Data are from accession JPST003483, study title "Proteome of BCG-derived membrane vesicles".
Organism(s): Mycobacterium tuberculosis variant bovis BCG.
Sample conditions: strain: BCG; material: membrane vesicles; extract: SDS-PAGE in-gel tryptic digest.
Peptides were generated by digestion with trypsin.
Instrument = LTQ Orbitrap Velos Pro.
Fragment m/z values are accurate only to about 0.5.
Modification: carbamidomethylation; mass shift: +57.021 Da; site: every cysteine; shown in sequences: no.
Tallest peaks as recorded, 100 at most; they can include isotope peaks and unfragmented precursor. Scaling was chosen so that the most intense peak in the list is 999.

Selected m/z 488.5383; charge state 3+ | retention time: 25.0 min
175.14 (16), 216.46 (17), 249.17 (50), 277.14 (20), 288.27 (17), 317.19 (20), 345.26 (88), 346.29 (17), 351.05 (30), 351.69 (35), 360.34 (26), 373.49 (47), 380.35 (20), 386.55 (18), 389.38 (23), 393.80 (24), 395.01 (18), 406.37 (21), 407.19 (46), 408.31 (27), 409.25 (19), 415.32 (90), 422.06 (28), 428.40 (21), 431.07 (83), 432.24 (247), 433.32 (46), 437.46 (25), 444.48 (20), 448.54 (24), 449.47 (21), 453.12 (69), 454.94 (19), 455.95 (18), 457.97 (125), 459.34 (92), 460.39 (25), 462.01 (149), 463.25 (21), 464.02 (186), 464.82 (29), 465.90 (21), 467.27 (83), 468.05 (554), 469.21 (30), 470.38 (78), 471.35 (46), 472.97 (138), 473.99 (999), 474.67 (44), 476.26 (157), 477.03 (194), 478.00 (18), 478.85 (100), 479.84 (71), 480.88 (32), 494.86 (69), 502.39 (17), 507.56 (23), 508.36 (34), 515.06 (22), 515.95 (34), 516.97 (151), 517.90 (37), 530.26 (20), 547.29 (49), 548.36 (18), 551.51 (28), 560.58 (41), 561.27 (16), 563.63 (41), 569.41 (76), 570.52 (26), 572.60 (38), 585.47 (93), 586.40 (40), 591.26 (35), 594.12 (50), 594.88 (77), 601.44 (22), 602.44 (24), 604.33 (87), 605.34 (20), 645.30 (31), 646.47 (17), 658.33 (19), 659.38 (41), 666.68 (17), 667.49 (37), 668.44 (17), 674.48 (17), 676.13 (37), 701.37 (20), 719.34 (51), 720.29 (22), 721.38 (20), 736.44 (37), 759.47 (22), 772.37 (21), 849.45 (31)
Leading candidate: LYSQVTDGDSGLR with an iron(III) ion in place of three protons (+52.911 Da) (unlocalised)
Est. probability: 0.90
From protein: Proteasome subunit beta (prcB, P9WHT9)
Protein positions: 210-222
Observed mass: 1462.593 Da
Fragment annotation: 277.14 -> b2, 345.26 -> y3, 415.32 -> y4-NH3, 431.07 -> b7++, 432.24 -> y4, 433.32 -> y4 M+1, 459.34 -> b8++, 516.97 -> b9++, 547.29 -> y5, 548.36 -> y5 M+1, 585.47 -> y11-H2O++, 591.26 -> b5, 604.33 -> y6, 605.34 -> y6 M+1, 772.37 -> y7